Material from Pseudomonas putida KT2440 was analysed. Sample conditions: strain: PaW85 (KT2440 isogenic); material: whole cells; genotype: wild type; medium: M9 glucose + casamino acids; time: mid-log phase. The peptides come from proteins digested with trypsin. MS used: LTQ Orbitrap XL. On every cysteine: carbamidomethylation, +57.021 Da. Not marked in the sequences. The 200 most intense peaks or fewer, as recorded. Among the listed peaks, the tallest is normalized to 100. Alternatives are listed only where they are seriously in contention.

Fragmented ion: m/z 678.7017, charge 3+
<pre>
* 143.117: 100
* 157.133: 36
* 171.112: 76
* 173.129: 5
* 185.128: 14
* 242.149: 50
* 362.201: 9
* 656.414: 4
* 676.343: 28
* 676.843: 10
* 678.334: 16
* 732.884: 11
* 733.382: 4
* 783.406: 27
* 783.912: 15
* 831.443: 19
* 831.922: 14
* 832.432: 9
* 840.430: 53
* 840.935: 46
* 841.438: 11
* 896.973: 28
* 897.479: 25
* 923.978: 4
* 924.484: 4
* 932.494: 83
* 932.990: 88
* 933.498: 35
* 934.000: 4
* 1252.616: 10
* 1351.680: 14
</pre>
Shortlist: {"AVALNTLVEEAERYLGSAK": "90%"}
Modifications: none
Chemical formula: C89H148N24O30
Calculated monoisotopic mass: 2033.0793 Da
Backbone bonds with an ion: 8 of 18
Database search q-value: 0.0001
From protein: GTP cyclohydrolase 1 type 2 homolog (ybgI, Q88NB0)
Location: 2-20
Species: Pseudomonas putida
Order not fixed by the main ion series: A1-V2, E9-L15, G16-K19
Fragment assignments:
143.117,a2
157.133,AL-CO internal
171.112,b2
185.128,AL internal
242.149,b3
362.201,y4
676.343,y12++
676.843,y12++ isotope
732.884,y13++
733.382,y13++ isotope
783.406,y14++
783.912,y14++ isotope
831.922,y15-NH3++
840.430,y15++
840.935,y15++ isotope
841.438,y15++ 2nd isotope
896.973,y16++
897.479,y16++ isotope
923.978,y17-NH3++
924.484,y17-NH3++ isotope
932.494,y17++
932.990,y17++ isotope
933.498,y17++ 2nd isotope
934.000,y17++ 3rd isotope
1252.616,y11
1351.680,y12